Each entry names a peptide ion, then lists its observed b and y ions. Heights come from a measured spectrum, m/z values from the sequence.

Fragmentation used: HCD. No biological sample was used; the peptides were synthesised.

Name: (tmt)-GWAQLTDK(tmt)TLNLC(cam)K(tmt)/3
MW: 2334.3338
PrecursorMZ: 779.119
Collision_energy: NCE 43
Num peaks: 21
287.192 100 b1
376.276 74 y1
473.271 91 b2
536.306 68 y2
544.308 66 b3
649.390 32 y3
667.915 34 y7++
672.367 91 b4
679.895 18 b8++
725.429 4 y8++
730.419 19 b9++
763.433 31 y4
775.952 5 y9++
785.451 28 b5
786.961 9 b10++
843.983 18 b11++
876.517 20 y5
886.498 17 b6
900.525 4 b12++
977.565 15 y6
1001.525 36 b7

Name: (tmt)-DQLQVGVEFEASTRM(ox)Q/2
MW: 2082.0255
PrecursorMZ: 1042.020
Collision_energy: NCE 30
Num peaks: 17
147.076 10 y1
345.197 100 b1
473.256 60 b2
586.340 60 b3
709.330 20 y6
714.398 100 b4
813.467 70 b5
870.488 20 b6
895.468 40 b14++
968.985 20 b15++
969.557 40 b7
985.441 10 y8
1098.599 40 b8
1245.668 10 b9
1270.573 20 y11
1369.642 10 y12
1374.710 20 b10

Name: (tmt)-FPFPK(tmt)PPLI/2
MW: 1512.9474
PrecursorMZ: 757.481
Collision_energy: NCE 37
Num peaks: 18
245.186 2 y2
342.239 14 y3
377.239 97 b1
439.292 100 y4
447.305 2 y6++
474.291 8 b2
520.839 2 y7++
538.339 36 b5++
569.365 3 y8++
586.865 5 b6++
621.360 23 b3
691.934 10 b8++
718.413 1 b4
796.549 6 y5
893.602 38 y6
1040.671 5 y7
1075.670 6 b5
1137.723 24 y8

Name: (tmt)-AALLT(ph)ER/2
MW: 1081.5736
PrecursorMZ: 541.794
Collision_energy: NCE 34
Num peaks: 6
175.119 100 y1
301.207 22 b1
304.162 63 y2
372.244 27 b2
485.328 51 b3
598.413 24 b4